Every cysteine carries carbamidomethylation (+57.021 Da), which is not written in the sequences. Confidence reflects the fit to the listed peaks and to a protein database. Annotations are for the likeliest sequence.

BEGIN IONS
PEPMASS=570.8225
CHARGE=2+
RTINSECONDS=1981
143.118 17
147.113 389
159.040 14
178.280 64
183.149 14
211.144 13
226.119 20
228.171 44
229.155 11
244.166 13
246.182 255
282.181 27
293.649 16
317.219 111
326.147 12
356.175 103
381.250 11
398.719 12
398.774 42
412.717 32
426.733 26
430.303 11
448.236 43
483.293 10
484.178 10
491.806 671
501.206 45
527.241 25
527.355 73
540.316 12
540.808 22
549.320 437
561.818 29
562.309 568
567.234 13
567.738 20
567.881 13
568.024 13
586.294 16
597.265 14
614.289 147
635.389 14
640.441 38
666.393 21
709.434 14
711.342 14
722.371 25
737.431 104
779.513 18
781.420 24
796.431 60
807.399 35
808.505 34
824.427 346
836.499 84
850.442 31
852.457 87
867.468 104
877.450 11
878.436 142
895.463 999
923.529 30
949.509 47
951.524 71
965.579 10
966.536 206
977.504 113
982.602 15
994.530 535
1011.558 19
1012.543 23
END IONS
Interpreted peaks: y1 +K at 147.113 | y2 +V at 246.182 | y3 +A at 317.219 | y4 +L at 430.303 | y5 +P at 527.355 | y6 +L at 640.441 | y7²⁺ +R at 398.774 | y9 +GE at 982.602 | y9²⁺ at 491.806 | b1 +(+43.01)-D at 159.040 | b4 +GER at 501.206 | b5 +L at 614.289 | b6 +P at 711.342 | b6²⁺ at 356.175 | b7 +L at 824.427 | b7²⁺ at 412.717 | b8 +A at 895.463 | b8²⁺ at 448.236 | b9 +V at 994.530 | y2-H2O at 228.171 | y2-NH3 at 229.155 | y7-NH3 at 779.513 | y9-NH3 at 965.579 | y9-NH3²⁺ at 483.293 | b4-NH3 at 484.178 | b5-NH3 at 597.265 | b7-NH3 at 807.399 | b8-H2O at 877.450 | b8-NH3 at 878.436 | b9-NH3 at 977.504 | a5 at 586.294 | a7 at 796.431 | a8 at 867.468 | a9 at 966.536 | prec-H2O²⁺ at 561.818 | prec-NH3²⁺ at 562.309 | internal LP-CO at 183.149 | internal LP at 211.144 | internal PLA at 282.181 | internal PLAV at 381.250
Leading candidate: (+43.01)-DGERLPLAVK (highly likely, 90%)
PTMs: carbamylation on the N-terminus
Elemental formula: C49H85N15O16
Calculated monoisotopic mass: 1139.6299 Da
Precursor mass error: +0.5 ppm
Explained intensity: 80%
Backbone bonds with an ion: 8 of 9
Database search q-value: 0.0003
Order taken from the database: G2-E3

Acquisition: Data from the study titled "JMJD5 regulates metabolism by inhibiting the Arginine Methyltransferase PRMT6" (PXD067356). Species listed for the study: Homo sapiens and Mus musculus. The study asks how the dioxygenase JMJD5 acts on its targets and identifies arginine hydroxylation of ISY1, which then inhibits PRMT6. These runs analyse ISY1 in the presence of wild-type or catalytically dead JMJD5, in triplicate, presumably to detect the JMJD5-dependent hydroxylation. Sample details: genotype: JMJD5 wild type. Digestion enzyme: trypsin. The fragmentation method was HCD, and the measurements were made on Orbitrap Fusion Lumos.